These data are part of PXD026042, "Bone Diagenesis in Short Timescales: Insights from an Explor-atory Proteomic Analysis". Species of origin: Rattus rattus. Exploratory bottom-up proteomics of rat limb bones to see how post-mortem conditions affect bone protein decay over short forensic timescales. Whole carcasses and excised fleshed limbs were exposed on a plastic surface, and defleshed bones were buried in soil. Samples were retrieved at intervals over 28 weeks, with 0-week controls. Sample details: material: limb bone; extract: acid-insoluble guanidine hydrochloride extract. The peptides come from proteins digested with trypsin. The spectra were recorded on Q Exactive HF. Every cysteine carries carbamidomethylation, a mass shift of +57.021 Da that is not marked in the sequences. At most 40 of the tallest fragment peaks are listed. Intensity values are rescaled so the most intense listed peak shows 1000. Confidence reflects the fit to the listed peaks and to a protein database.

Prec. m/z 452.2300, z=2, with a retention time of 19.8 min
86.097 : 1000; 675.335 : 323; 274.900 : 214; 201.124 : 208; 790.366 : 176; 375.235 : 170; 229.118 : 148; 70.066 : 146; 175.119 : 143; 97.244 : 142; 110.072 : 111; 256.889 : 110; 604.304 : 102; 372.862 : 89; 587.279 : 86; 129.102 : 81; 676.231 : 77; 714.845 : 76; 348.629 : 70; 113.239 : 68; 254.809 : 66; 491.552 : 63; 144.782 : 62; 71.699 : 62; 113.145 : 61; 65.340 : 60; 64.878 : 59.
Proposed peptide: LDAGGDLSR
Confidence: confident
Modified residues: none
Error: -0.3 ppm
Explained intensity: 59%
Protein match: Kazal-type serine peptidase inhibitor domain 1 (Kazald1, F7FQ17)
Residues: 110-118
Order not shown by the fragments: G4-D6, L7-S8
Peak labels: 175.119 [y1] | 375.235 [y3] | 604.304 [y6] | 675.335 [y7] | 790.366 [y8] | 229.118 [b2] | 587.279 [y6-NH3] | 201.124 [a2] | 86.097 [imm. L/I]